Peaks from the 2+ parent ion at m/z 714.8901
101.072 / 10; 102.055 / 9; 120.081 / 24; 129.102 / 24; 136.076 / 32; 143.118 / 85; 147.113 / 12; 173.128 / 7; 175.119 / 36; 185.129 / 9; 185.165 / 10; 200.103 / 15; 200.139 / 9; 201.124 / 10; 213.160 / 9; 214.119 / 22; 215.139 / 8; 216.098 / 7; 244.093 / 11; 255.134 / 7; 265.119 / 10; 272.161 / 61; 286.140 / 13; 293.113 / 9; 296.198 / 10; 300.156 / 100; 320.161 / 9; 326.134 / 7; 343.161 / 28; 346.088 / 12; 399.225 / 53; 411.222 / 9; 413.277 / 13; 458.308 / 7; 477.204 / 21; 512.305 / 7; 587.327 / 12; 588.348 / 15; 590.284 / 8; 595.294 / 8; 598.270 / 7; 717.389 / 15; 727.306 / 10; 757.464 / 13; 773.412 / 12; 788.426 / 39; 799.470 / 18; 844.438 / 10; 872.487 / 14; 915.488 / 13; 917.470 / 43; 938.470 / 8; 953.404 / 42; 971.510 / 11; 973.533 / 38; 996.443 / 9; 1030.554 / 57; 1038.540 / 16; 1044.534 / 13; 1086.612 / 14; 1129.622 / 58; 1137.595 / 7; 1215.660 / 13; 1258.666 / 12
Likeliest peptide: [Carbamidomethyl]-LEVLEAETQLAR
Confidence: moderate
Observed mass: 1427.766 Da
Explained peaks: y_1 at 175.119 | y_5 at 588.348 | y_6 at 717.389 | y_7 at 788.426 | y_8 at 917.470 | y_9 at 1030.554 | y_10 at 1129.622 | y_11 at 1258.666 | b_2 at 300.156 | b_3 at 399.225 | b_4 at 512.305 | a_1 at 143.118 | a_2 at 272.161 | int. LA at 185.129 | int. VL-CO at 185.165 | int. VL at 213.160 | Imm-Q at 101.072 | Imm-E at 102.055

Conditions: Proteolysis: trypsin. Recorded with HCD fragmentation (instrument: Q Exactive).